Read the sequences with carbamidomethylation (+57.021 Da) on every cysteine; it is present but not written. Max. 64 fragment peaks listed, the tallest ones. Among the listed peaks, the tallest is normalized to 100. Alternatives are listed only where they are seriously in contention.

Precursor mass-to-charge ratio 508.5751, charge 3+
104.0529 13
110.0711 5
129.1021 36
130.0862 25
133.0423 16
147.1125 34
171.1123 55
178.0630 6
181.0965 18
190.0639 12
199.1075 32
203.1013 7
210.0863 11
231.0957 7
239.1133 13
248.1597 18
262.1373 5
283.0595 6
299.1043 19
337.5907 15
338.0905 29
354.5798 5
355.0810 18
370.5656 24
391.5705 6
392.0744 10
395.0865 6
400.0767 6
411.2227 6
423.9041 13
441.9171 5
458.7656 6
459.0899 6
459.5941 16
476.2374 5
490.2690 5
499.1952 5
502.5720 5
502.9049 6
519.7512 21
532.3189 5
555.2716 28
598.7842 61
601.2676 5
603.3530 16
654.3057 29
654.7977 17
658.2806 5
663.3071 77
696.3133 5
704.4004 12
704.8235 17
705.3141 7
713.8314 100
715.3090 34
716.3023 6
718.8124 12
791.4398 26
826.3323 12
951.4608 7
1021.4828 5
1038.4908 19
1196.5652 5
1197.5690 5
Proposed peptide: PTESASCSTARQTK
Confidence: 0.99
Modified residues: only the fixed ones
Calculated monoisotopic mass: 1522.7046 Da
Error: -0.7 ppm
Intensity explained: 67%
Residues whose order the peaks leave open: R11-Q12
Fragment ions: 147.11 = y(1)+, 248.16 = y(2)+, 532.32 = y(4)+, 603.35 = y(5)+, 704.40 = y(6)+, 791.44 = y(7)+, 951.46 = y(8)+, 476.24 = y(8)++, 1038.49 = y(9)+, 519.75 = y(9)++, 555.27 = y(10)++, 1196.57 = y(11)+, 598.78 = y(11)++, 663.31 = y(12)++, 713.83 = y(13)++, 199.11 = b(2)+, 129.10 = y(1)-H2O+, 130.09 = y(1)-NH3+, 1021.48 = y(9)-NH3+, 654.31 = y(12)-H2O++, 654.80 = y(12)-NH3++, 704.82 = y(13)-H2O++, 705.31 = y(13)-NH3++, 181.10 = b(2)-H2O+, 171.11 = a(2)+, 502.57 = parent-H2O+++, 502.90 = parent-NH3+++, 203.10 = internal TE-CO, 231.10 = internal TE, 133.04 = immonium C(cam), 1197.57 = y(11)+ iso1

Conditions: Origin (species): Homo sapiens. Recorded for this sample: material: colorectal tissue, microdissected cells (FFPE); clinical group: normal mucosa. The protease here was trypsin. Spectra were acquired by HCD fragmentation.